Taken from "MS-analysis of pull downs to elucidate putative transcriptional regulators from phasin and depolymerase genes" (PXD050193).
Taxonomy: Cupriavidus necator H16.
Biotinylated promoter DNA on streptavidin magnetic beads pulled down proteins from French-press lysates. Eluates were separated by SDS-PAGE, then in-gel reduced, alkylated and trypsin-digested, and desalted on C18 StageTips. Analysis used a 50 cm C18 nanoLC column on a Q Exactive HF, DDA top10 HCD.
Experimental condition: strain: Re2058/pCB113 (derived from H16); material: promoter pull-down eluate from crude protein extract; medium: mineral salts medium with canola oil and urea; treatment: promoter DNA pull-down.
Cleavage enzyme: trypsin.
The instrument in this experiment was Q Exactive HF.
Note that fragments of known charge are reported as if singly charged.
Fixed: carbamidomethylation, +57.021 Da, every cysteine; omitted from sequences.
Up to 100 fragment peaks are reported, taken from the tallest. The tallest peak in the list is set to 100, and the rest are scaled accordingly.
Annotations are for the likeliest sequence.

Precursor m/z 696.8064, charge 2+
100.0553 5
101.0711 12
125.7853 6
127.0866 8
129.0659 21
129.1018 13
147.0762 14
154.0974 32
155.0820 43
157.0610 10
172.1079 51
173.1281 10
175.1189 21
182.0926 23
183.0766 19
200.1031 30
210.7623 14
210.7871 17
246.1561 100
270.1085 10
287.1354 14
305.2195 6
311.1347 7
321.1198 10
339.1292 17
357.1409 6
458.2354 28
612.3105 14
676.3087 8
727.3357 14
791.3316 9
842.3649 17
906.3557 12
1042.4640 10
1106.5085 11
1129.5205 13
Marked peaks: 101.0711 is a1, 172.1079 is a2, 175.1189 is y1, 182.0926 is b2-H2O, 183.0766 is b2-NH3, 200.1031 is b2, 246.1561 is y2, 270.1085 is b3-NH3, 287.1354 is b3, 357.1409 is b4-NH3, 458.2354 is y4, 612.3105 is y6-CH4SO, 676.3087 is y6, 727.3357 is y7-CH4SO, 791.3316 is y7, 842.3649 is y8-CH4SO, 906.3557 is y8
Top hit: QASSLDDAM[Oxidation]PDAR (confidence 0.99)
Modifications: oxidation on M9 | Theoretical neutral mass: 1391.5987 Da | Precursor error: -0.3 ppm | Matched intensity: 59% | Bond coverage: 8 of 12 | Protein match: Integration host factor subunit alpha (ihfA, A0AAE6DFQ9) | Position in protein: 21-33 | Neutral mass: 1391.598 Da | Stretches of unproven order: Q1-A2, S4-L5, A8-M9, P10-D11